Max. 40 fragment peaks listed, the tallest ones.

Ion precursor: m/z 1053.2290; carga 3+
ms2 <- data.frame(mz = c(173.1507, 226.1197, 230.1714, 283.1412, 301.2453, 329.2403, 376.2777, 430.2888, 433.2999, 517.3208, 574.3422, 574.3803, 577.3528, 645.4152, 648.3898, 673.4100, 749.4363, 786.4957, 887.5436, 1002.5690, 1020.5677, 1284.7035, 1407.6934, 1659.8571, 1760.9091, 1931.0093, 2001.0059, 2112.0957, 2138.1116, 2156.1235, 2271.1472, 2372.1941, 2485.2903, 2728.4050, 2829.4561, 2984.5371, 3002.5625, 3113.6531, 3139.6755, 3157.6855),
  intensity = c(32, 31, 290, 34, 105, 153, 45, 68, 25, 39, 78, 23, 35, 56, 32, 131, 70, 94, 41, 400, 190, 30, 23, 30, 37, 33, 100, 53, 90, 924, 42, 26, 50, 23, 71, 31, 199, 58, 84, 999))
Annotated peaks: 376.2777 -> y1, 433.2999 -> y2, 577.3528 -> y4, 648.3898 -> y5, 749.4363 -> y6, 1020.5677 -> y8, 1659.8571 -> y13, 1760.9091 -> y14, 1931.0093 -> y16, 2156.1235 -> y18, 2271.1472 -> y19, 2372.1941 -> y20, 2485.2903 -> y21, 2728.4050 -> y24, 2829.4561 -> y25, 329.2403 -> b1, 430.2888 -> b2, 517.3208 -> b3, 574.3422 -> b4, 673.4100 -> b5, 786.4957 -> b6, 887.5436 -> b7, 1002.5690 -> b8, 1284.7035 -> b11, 2138.1116 -> b18, 301.2453 -> a1, 645.4152 -> a5, 3157.6855 -> prec, 226.1197 -> internal-PQ, 283.1412 -> internal-PQG, 230.1714 -> intact tag
Assignment: (+229.16)-VTSGVLTDPQGLTLYTFDRDTAGSGK(+229.16), probability 99%
PTMs: a TMT 6/10/11-plex tag on the N-terminus and a TMT 6/10/11-plex tag on K26 | Matched intensity: 88% | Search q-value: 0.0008 | Measured neutral mass: 3156.665 Da | Order not shown by the fragments: P9-Q10, L14-D18, R19-D20, G23-S24

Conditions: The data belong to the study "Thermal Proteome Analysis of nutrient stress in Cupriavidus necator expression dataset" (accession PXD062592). Biological source: Cupriavidus necator H16. Experimental condition: strain: H16; material: cells. Cleavage enzyme: trypsin. Instrument for these spectra: Q Exactive. These are deconvoluted peaks, so an ion of higher charge, the precursor included, can appear at its 1+ m/z.